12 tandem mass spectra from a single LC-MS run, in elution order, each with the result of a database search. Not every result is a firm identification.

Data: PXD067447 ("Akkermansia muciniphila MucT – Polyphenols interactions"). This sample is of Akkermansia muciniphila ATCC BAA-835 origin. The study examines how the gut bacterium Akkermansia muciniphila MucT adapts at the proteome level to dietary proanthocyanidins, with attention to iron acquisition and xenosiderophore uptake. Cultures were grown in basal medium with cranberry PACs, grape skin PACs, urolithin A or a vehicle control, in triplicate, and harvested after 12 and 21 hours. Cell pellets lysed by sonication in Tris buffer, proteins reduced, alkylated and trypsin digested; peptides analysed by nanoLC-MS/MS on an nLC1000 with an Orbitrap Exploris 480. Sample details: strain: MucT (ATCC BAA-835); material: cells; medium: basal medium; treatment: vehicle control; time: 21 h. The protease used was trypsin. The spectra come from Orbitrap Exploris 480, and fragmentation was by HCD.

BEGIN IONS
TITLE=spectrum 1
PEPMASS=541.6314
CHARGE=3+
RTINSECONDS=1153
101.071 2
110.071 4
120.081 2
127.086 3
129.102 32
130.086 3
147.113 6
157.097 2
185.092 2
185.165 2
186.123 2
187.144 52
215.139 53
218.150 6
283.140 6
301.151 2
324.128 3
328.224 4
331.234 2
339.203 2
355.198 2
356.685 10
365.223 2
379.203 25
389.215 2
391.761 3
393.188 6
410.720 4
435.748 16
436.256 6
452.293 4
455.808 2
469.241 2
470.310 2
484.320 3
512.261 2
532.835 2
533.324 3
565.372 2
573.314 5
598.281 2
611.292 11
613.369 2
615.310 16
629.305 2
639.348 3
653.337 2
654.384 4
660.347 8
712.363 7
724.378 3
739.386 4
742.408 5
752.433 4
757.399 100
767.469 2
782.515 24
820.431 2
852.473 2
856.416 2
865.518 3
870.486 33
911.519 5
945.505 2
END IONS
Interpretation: SPIKVEISGPPEKNQ
Confidence in the match: 0.90
Runners-up: n/a
Annotated peaks: 101.071 immonium Q | 157.097 a2 | 185.092 b2 | 356.685 y6^2 | 389.215 y3 | 598.281 y5-NH3 | 615.310 y5 | 654.384 b6 | 712.363 y6 | 767.469 b7 | 856.416 y8 | 911.519 b9

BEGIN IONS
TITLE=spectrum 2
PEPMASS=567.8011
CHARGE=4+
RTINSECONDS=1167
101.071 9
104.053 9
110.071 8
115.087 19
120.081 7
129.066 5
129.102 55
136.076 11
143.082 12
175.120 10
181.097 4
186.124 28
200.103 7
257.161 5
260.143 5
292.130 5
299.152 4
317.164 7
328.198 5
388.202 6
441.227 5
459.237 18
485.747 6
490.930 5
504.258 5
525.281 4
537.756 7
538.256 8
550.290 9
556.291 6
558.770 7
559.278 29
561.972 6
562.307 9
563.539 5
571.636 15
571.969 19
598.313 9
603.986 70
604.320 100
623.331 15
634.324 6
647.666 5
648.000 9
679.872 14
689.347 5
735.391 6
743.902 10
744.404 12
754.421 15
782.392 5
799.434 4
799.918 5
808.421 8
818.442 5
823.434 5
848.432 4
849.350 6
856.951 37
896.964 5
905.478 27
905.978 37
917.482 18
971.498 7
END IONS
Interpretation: AAGKMPPEQLKFHEELMRR
Confidence in the match: 0.99
Runners-up: n/a
Annotated peaks: 101.071 immonium Q | 104.053 immonium M | 110.071 immonium H | 115.087 a2 | 120.081 immonium F | 129.066 int(AG) | 143.082 b2 | 175.120 y1 | 186.124 int(GK) | 200.103 b3 | 257.161 int(AGK) | 260.143 int(KM) | 317.164 int(GKM) | 328.198 b4 | 388.202 int(AGKM) | 441.227 b5-H2O | 459.237 b5 | 485.747 y7^2 | 556.291 b6 | 559.278 y8^2 | 563.539 precursor-NH3^4 | 571.636 y13^3 | 571.969 y13^3 isotope | 603.986 y14^3 | 604.320 y14^3 isotope | 623.331 y9^2 | 647.666 y15^3 | 648.000 y15^3 isotope | 679.872 y10^2 | 735.391 y11-NH3^2 | 743.902 y11^2 | 744.404 y11^2 isotope | 782.392 b8 | 799.918 y12-NH3^2 | 808.421 y12^2 | 848.432 y13-NH3^2 | 856.951 y13^2 | 896.964 y14-NH3^2 | 905.478 y14^2 | 905.978 y14^2 isotope

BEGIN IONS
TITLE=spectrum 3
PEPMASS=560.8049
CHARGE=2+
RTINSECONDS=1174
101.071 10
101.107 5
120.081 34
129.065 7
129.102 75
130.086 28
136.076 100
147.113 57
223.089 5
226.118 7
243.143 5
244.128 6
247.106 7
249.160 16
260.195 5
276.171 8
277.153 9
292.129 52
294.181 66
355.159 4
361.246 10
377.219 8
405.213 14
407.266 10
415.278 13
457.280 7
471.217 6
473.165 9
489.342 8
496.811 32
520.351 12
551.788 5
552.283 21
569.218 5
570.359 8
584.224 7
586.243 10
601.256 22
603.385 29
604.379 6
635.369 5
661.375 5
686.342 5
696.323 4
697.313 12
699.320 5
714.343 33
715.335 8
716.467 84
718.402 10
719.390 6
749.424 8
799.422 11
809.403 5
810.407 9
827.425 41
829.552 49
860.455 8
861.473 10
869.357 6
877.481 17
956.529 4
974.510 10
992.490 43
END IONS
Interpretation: KDQNDLIFK
Confidence in the match: 0.99
Runners-up: n/a
Annotated peaks: 101.071 immonium Q | 101.107 a1 | 120.081 immonium F | 129.102 y1-H2O | 130.086 y1-NH3 | 147.113 y1 | 226.118 b2-H2O | 244.128 b2 | 276.171 y2-H2O | 277.153 y2-NH3 | 292.129 b5-H2O^2 | 294.181 y2 | 355.159 b3-NH3 | 405.213 b7-H2O^2 | 407.266 y3 | 471.217 int(QNDL) | 473.165 int(DQND) | 520.351 y4 | 551.788 precursor-H2O^2 | 552.283 precursor-NH3^2 | 584.224 b5-NH3 | 601.256 b5 | 635.369 y5 | 686.342 a6 | 696.323 b6-H2O | 697.313 b6-NH3 | 714.343 b6 | 749.424 y6 | 809.403 b7-H2O | 810.407 b7-NH3 | 827.425 b7 | 860.455 y7-NH3 | 877.481 y7 | 974.510 b8 | 992.490 y8
Apparently also in the isolation window: GAYLLNKTLK (2+), giving 129.065 b2 | 260.195 y2 | 361.246 y3 | 489.342 y4 | 603.385 y5 | 716.467 y6 | 829.552 y7

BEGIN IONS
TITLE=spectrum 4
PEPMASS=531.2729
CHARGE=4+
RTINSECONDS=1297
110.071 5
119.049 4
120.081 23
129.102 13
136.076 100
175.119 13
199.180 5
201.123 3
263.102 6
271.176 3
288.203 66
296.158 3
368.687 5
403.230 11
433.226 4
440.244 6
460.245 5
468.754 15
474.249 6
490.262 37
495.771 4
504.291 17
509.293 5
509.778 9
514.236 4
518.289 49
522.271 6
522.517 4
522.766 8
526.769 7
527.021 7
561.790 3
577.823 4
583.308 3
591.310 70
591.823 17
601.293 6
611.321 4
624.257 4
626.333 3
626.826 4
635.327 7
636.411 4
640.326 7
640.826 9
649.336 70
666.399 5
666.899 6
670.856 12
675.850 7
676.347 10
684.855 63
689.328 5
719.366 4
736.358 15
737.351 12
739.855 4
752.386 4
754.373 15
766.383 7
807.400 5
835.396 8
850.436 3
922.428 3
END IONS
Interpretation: IRKTHNEGVFDAYTSDIR
Confidence in the match: 0.99
Runners-up: n/a
Annotated peaks: 110.071 immonium H | 120.081 immonium F | 136.076 immonium Y | 175.119 y1 | 263.102 int(FD) | 271.176 y2-NH3 | 288.203 y2 | 296.158 y5^2 | 368.687 y6-H2O^2 | 403.230 y3 | 433.226 b11^3 | 440.244 b7^2 | 460.245 b8-NH3^2 | 468.754 b8^2 | 490.262 y4 | 509.778 b9-NH3^2 | 518.289 b9^2 | 526.769 precursor-H2O^4 | 527.021 precursor-NH3^4 | 583.308 b10-NH3^2 | 591.310 y5 | 591.823 b10^2 | 640.326 b11-H2O^2 | 640.826 b11-NH3^2 | 649.336 b11^2 | 675.850 b12-H2O^2 | 676.347 b12-NH3^2 | 684.855 b12^2 | 736.358 y6-H2O | 737.351 y6-NH3 | 754.373 y6 | 766.383 b13^2 | 807.400 y7-H2O | 922.428 y8-H2O

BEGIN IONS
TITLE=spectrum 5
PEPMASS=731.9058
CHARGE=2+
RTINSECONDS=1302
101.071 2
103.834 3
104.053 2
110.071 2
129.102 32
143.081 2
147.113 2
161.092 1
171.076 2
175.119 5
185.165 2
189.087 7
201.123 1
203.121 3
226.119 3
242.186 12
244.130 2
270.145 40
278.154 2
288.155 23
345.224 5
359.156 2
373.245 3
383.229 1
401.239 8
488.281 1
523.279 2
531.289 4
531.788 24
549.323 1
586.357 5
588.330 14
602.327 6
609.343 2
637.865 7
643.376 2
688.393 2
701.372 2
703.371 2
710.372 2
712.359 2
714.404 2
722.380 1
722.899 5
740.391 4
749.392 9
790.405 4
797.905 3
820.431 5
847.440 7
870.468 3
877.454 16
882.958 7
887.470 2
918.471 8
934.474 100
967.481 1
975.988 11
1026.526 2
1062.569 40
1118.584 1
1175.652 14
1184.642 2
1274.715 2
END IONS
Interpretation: STVLKGGAFAGEGIR
Confidence in the match: 0.99
Runners-up: n/a
Annotated peaks: 161.092 a2 | 171.076 b2-H2O | 175.119 y1 | 189.087 b2 | 201.123 int(TV) | 242.186 int(LK) | 270.145 b3-H2O | 288.155 b3 | 345.224 y3 | 373.245 a4 | 383.229 b4-H2O | 401.239 b4 | 523.279 y11-NH3^2 | 531.289 y5 | 531.788 y11^2 | 586.357 b6 | 588.330 y12^2 | 602.327 y6 | 637.865 y13^2 | 643.376 b7 | 688.393 y14^2 | 722.899 precursor-H2O^2 | 749.392 y7 | 820.431 y8 | 877.454 y9 | 934.474 y10 | 1062.569 y11 | 1118.584 b12 | 1175.652 y12 | 1274.715 y13

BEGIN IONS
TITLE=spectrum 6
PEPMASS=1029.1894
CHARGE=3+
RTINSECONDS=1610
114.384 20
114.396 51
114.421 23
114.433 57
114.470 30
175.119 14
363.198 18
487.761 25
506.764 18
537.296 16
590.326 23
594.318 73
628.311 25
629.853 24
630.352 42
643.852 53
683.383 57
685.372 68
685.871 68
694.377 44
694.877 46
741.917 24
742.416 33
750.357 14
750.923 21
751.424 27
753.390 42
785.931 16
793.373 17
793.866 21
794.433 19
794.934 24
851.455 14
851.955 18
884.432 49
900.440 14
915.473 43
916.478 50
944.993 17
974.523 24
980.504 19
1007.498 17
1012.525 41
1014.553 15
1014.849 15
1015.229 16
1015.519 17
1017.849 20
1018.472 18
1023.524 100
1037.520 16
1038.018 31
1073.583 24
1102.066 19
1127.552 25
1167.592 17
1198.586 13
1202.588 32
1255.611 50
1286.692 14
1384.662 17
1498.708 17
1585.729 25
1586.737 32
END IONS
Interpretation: AGVDLARPGHVNVTLSNEGADKMYNLTSR
Confidence in the match: 0.99
Runners-up: n/a
Annotated peaks: 175.119 y1 | 363.198 y3 | 487.761 b10^2 | 506.764 y8^2 | 537.296 b11^2 | 590.326 y5 | 594.318 b12^2 | 628.311 y11^2 | 643.852 b13^2 | 683.383 b7 | 685.372 b14-H2O^2 | 685.871 b14-NH3^2 | 694.377 b14^2 | 694.877 b14^2 isotope | 741.917 b15-H2O^2 | 742.416 b15-H2O^2 isotope | 750.923 b15^2 | 751.424 b15^2 isotope | 753.390 y6 | 793.373 y14^2 | 794.433 b16^2 | 794.934 b16^2 isotope | 851.455 b17^2 | 851.955 b17^2 isotope | 884.432 y7 | 900.440 y16^2 | 974.523 b10 | 1012.525 y8 | 1023.524 precursor-NH3^3 | 1037.520 b21^2 | 1038.018 b21^2 isotope | 1073.583 b11 | 1127.552 y9 | 1198.586 y10 | 1255.611 y11 | 1286.692 b13 | 1384.662 y12 | 1498.708 y13 | 1585.729 y14 | 1586.737 y14 isotope

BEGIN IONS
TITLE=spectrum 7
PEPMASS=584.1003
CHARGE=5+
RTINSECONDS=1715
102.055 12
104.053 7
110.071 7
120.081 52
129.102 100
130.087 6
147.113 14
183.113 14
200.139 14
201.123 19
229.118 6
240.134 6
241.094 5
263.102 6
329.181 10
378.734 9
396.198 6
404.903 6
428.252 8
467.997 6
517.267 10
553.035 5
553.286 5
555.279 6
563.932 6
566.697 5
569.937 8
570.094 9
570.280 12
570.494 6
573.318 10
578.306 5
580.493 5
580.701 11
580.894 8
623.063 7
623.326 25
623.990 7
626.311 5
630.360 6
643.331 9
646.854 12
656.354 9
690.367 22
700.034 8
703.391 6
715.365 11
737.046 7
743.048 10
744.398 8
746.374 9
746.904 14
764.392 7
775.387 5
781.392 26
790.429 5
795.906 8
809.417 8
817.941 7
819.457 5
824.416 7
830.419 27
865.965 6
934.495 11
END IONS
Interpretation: KEPAEAFDQYQKLIDRHPDSPLYR
Confidence in the match: 0.60
Runners-up: n/a
Annotated peaks: 102.055 immonium E | 110.071 immonium H | 120.081 immonium F | 240.134 b2-H2O | 555.279 b5 | 580.493 precursor-H2O^5 | 580.701 precursor-NH3^5 | 626.311 b6 | 715.365 y17^3 | 764.392 y18^3 | 830.419 y7-NH3

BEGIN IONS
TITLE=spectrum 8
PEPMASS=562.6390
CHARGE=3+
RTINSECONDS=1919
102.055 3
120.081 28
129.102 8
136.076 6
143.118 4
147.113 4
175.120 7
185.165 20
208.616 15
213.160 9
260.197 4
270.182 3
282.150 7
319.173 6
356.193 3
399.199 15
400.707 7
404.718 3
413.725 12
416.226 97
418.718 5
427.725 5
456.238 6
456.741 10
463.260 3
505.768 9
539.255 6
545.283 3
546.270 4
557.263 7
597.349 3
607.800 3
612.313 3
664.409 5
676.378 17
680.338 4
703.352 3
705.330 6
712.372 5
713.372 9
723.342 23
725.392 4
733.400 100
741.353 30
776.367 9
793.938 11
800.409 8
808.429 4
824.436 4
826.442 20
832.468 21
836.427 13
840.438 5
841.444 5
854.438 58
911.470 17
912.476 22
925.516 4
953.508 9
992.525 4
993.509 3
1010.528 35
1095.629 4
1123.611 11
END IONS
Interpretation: EGVRDPSLVGLFPGSR
Confidence in the match: 0.99
Runners-up: n/a
Annotated peaks: 102.055 a1 | 120.081 immonium F | 175.120 y1 | 185.165 int(LV-CO) | 208.616 y4^2 | 213.160 int(LV) | 270.182 int(LVG) | 282.150 y5^2 | 319.173 y3 | 399.199 y4-NH3 | 416.226 y4 | 418.718 b8-H2O^2 | 427.725 b8^2 | 505.768 b10^2 | 539.255 b5-H2O | 545.283 y5-H2O | 546.270 y5-NH3 | 557.263 b5 | 676.378 y6 | 723.342 b7-H2O | 733.400 y7 | 741.353 b7 | 826.442 a8 | 832.468 y8 | 836.427 b8-H2O | 854.438 b8 | 925.516 a9 | 953.508 b9 | 992.525 b10-H2O | 993.509 b10-NH3 | 1010.528 b10 | 1123.611 b11

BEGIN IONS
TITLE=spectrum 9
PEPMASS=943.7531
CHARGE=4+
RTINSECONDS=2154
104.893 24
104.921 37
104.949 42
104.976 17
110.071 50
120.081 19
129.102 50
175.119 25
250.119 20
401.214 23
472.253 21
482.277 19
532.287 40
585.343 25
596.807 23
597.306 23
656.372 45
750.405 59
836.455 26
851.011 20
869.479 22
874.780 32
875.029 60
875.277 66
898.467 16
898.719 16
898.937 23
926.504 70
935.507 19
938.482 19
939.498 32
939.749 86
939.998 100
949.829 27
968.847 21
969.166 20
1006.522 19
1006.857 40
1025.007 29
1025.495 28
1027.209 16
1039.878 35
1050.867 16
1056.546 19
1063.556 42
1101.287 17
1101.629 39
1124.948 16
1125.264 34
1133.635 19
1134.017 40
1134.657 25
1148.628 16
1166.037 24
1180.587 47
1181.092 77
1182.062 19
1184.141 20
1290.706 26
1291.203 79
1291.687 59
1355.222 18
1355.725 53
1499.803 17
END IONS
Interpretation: SRFFPVKTTSDLFLLRSDAIAVDEHGNVALAPER
Confidence in the match: 0.90
Runners-up: n/a
Annotated peaks: 110.071 immonium H | 120.081 immonium F | 175.119 y1 | 401.214 y3 | 472.253 y4 | 482.277 b8^2 | 532.287 y10^2 | 585.343 y5 | 596.807 y11^2 | 597.306 y11^2 isotope | 656.372 y6 | 869.479 y8 | 926.504 y9 | 939.498 precursor-NH3^4 | 939.749 precursor-NH3^4 isotope | 939.998 precursor-NH3^4 2nd isotope | 1006.522 b27^3 | 1006.857 b27^3 isotope | 1063.556 y10 | 1290.706 b23^2 | 1291.203 b23^2 isotope | 1355.222 b24^2 | 1355.725 b24^2 isotope

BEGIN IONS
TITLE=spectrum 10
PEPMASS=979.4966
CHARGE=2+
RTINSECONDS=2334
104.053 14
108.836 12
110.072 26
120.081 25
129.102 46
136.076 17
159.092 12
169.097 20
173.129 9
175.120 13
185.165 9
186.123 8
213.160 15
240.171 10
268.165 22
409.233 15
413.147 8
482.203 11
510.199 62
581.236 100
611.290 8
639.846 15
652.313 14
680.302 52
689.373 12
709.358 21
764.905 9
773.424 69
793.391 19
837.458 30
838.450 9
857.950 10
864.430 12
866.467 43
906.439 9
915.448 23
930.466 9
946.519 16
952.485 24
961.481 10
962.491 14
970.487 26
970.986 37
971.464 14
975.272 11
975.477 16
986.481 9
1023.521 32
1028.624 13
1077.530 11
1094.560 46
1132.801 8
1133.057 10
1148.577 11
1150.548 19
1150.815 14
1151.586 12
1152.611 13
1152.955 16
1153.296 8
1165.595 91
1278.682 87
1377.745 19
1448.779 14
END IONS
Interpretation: [-17.0265]-QDWPAVIAAADKYRENK
Confidence in the match: 0.99
Runners-up: n/a
Annotated peaks: 129.102 y1-H2O | 136.076 immonium Y | 159.092 immonium W | 169.097 int(PA) | 185.165 int(VI-CO) | 213.160 int(VI) | 268.165 int(PAV) | 413.147 b3 | 482.203 a4 | 510.199 b4 | 581.236 b5 | 639.846 y11^2 | 652.313 a6 | 680.302 b6 | 689.373 y12^2 | 709.358 y5 | 764.905 y14-NH3^2 | 773.424 y14^2 | 793.391 b7 | 837.458 y6 | 857.950 y15-NH3^2 | 864.430 b8 | 866.467 y15^2 | 906.439 b16^2 | 952.485 y7 | 970.487 precursor-H2O^2 | 970.986 precursor-NH3^2 | 1023.521 y8 | 1077.530 y9-NH3 | 1094.560 y9 | 1148.577 y10-NH3 | 1165.595 y10 | 1278.682 y11 | 1377.745 y12 | 1448.779 y13

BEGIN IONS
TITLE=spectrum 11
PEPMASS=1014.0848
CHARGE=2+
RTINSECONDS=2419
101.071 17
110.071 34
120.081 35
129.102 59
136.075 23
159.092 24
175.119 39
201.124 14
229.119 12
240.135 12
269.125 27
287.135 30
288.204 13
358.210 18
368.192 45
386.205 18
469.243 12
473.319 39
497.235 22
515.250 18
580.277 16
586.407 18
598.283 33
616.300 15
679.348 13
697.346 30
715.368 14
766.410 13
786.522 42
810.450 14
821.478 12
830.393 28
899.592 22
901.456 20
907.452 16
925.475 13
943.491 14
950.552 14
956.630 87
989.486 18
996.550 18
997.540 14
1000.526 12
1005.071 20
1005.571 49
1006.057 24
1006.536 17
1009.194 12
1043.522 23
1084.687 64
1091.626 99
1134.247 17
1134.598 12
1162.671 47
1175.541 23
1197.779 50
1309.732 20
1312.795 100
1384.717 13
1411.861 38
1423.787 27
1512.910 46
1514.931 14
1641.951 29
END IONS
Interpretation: AGGTVETVDLQGLSLLGKIR
Confidence in the match: 0.99
Runners-up: n/a
Annotated peaks: 101.071 a2 | 175.119 y1 | 201.124 int(TV) | 229.119 int(VE) | 269.125 b4-H2O | 287.135 b4 | 288.204 y2 | 358.210 a5 | 368.192 b5-H2O | 386.205 b5 | 473.319 y4 | 497.235 b6-H2O | 515.250 b6 | 586.407 y5 | 598.283 b7-H2O | 616.300 b7 | 697.346 b8-H2O | 715.368 b8 | 786.522 y7 | 821.478 y15^2 | 830.393 b9 | 899.592 y8 | 925.475 b10-H2O | 943.491 b10 | 956.630 y9 | 1005.071 precursor-H2O^2 | 1005.571 precursor-NH3^2 | 1084.687 y10 | 1197.779 y11 | 1312.795 y12 | 1411.861 y13 | 1512.910 y14 | 1641.951 y15

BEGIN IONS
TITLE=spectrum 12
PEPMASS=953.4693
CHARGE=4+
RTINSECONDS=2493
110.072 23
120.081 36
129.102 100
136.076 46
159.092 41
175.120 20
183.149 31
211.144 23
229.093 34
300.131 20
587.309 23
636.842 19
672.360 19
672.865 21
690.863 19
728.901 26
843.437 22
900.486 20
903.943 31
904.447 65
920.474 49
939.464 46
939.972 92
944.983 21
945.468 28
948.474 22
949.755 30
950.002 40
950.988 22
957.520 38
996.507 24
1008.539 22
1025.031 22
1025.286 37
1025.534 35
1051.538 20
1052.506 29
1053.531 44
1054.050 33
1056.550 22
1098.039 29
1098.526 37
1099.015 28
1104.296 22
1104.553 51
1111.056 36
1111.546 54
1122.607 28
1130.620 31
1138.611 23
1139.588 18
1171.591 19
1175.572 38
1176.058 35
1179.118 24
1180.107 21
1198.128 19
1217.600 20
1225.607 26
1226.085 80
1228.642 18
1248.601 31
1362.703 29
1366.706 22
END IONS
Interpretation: KYPTVSEIGDSAITEDNLAGFLHEYMYRHGQLR
Confidence in the match: 0.60
Runners-up: n/a
Annotated peaks: 110.072 immonium H | 120.081 immonium F | 136.076 immonium Y | 175.120 y1 | 900.486 b8-H2O | 903.943 y14^2 | 904.447 y14^2 isotope | 939.464 y15^2 | 939.972 y15^2 isotope | 957.520 b9-H2O | 1225.607 y20^2 | 1248.601 b12